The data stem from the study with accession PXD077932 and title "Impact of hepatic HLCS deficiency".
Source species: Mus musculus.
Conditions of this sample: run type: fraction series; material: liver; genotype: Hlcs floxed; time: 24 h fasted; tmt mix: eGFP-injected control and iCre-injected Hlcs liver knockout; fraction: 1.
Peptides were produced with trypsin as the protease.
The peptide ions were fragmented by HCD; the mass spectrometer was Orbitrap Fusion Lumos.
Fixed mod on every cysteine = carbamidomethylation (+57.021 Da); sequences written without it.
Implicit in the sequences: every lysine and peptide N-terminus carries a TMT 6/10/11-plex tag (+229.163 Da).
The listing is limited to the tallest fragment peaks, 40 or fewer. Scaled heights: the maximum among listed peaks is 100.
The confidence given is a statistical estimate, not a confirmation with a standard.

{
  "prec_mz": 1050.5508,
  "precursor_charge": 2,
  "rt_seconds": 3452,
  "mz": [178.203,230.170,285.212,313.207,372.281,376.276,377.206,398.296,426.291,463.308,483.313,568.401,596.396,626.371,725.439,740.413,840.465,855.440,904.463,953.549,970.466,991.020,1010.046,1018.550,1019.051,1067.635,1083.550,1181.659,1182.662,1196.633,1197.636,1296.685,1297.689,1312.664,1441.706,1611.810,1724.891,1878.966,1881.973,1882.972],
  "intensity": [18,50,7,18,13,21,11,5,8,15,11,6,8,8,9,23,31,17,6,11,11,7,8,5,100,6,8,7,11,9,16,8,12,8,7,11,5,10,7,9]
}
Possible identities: {"M(ox)IGLEDLIDDNYSK": 0.99}
PTMs: oxidation on M1
Formula: C86[13C]8H152N18[15N]2O31S
Calculated monoisotopic mass: 2099.0862 Da
Mass error: +0.4 ppm
Intensity explained: 51%
Backbone bonds with an ion: 9 of 13
Neutral mass: 2099.087 Da
What each peak is: {"376.28": "y1", "463.31": "y2", "626.37": "y3", "740.41": "y4", "855.44": "y5", "970.47": "y6", "1083.55": "y7", "1196.63": "y8", "377.21": "b1", "904.46": "b6", "426.29": "b2-CH4SO", "483.31": "b3-CH4SO", "596.40": "b4-CH4SO", "725.44": "b5-CH4SO", "840.47": "b6-CH4SO", "953.55": "b7-CH4SO", "1181.66": "b9-CH4SO", "1296.69": "b10-CH4SO", "1018.55": "p-CH4SO^2", "230.17": "cleaved tag", "1297.69": "b10-CH4SO isotope"}